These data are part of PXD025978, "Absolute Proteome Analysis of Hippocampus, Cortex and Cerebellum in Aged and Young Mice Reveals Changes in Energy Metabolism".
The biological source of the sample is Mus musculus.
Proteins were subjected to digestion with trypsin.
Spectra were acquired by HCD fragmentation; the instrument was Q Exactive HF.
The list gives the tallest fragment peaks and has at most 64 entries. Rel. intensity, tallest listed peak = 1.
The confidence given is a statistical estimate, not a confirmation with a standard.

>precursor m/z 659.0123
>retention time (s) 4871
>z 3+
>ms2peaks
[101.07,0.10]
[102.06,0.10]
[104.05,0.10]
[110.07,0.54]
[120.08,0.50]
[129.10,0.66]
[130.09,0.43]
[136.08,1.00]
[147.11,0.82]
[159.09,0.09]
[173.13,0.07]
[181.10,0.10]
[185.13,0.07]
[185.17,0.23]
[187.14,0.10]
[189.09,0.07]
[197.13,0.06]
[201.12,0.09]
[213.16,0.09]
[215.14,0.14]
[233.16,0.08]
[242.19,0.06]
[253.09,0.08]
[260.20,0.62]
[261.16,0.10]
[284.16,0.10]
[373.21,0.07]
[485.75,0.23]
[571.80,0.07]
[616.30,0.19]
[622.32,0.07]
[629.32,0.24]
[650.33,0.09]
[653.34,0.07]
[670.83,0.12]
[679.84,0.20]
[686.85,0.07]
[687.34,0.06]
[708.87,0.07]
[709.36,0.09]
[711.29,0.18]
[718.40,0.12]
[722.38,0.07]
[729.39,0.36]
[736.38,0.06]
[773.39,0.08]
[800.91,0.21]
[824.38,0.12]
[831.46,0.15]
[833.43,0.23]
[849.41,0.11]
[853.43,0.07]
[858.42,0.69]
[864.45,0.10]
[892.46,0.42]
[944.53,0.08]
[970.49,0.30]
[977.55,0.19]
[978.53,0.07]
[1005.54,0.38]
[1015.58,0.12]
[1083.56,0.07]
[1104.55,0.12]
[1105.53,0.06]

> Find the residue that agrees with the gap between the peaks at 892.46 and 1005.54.
gap=113.08; residue=leucine or isoleucine (L/I); residue mass=113.08

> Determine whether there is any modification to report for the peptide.
None.

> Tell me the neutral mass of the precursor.
Neutral mass = 3 × (m/z − 1.00728) = 1974.015 Da.

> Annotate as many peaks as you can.
  136.08 imm Y
  147.11 y1
  858.42 b15²⁺
  129.10 y1-H2O
  260.20 y2
  110.07 imm H
  130.09 y1-NH3
  892.46 b8
  1005.54 b9
  729.39 b7
  970.49 y8
  629.32 b11²⁺
  485.75 y8²⁺
  833.43 y7
  800.91 b14²⁺
  679.84 b12²⁺
  977.55 a9
  616.30 b6
  215.14 internal TL
  670.83 b12-H2O²⁺
  718.40 y6
  849.41 b15-H2O²⁺
  187.14 internal TL-CO
  102.06 imm E
  201.12 internal SL
  253.09 internal HD
  173.13 internal SL-CO
  653.34 prec-NH3³⁺
  571.80 b10²⁺
  736.38 b13²⁺
  242.19 y2-H2O
  197.13 internal TL-H2O

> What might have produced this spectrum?
DRSGSLLYLHDTLEDIK
Conf.: 99%